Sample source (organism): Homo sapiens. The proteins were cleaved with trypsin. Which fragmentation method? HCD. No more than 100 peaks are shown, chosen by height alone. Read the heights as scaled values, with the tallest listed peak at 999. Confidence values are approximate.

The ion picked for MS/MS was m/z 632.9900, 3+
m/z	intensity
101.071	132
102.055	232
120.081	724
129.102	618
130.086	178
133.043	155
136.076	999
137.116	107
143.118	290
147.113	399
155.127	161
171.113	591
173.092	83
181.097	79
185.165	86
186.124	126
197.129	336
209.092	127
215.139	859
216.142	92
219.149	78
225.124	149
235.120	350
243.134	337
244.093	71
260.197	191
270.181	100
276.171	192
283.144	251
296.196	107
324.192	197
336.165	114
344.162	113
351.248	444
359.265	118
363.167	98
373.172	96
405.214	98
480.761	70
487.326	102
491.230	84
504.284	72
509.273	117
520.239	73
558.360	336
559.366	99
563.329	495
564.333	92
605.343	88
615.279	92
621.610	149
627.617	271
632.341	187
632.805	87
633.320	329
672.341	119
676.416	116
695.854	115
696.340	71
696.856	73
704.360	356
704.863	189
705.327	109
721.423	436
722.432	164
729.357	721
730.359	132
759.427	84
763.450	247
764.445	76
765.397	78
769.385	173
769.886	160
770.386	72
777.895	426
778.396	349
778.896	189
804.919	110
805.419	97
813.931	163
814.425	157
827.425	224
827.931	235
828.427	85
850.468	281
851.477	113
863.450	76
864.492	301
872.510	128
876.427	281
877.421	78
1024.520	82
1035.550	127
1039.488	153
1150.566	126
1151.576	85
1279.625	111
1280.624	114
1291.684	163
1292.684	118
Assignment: ELVFKEDGQEYAQVIK with an M+1 precursor - 0.90
Modifications: none; Molecular formula: C86H134N20O28; Matched intensity: 54%; Neutral mass: 1895.948 Da (M+1 peak); Order not shown by the fragments: E1-L2, G8-Q9
Fragment ions: imm(Q) at 101.071, a1+ at 102.055, imm(F) at 120.081, y1-H2O+ at 129.102, y1-NH3+ at 130.086, imm(Y) at 136.076, y1+ at 147.113, a2+ at 215.139, a2+ iso1 at 216.142, b2-H2O+ at 225.124, b2+ at 243.134, y2+ at 260.197, internal-FK at 276.171, b3-H2O+ at 324.192, y3+ at 359.265, internal-YAQ at 363.167, internal-KED at 373.172, internal-FKE at 405.214, y8-H2O++ at 480.761, y4+ at 487.326, internal-VFKE at 504.284, y9-H2O++ at 509.273, internal-FKED at 520.239, y5+ at 558.360, y5+ iso1 at 559.366, y12-NH3++ at 695.854, y12++ at 704.360, y12++ iso1 at 704.863, b12++ at 705.327, y6+ at 721.423, y6+ iso1 at 722.432, y13-NH3++ at 769.385, y13-NH3++ iso1 at 769.886, y13-NH3++ iso2 at 770.386, y13++ at 777.895, y13++ iso1 at 778.396, y13++ iso2 at 778.896, y14++ at 827.425, y14++ iso1 at 827.931, y14++ iso2 at 828.427, y7+ at 850.468, y7+ iso1 at 851.477, y9+ at 1035.550, y10+ at 1150.566, y10+ iso1 at 1151.576, y11+ at 1279.625, y11+ iso1 at 1280.624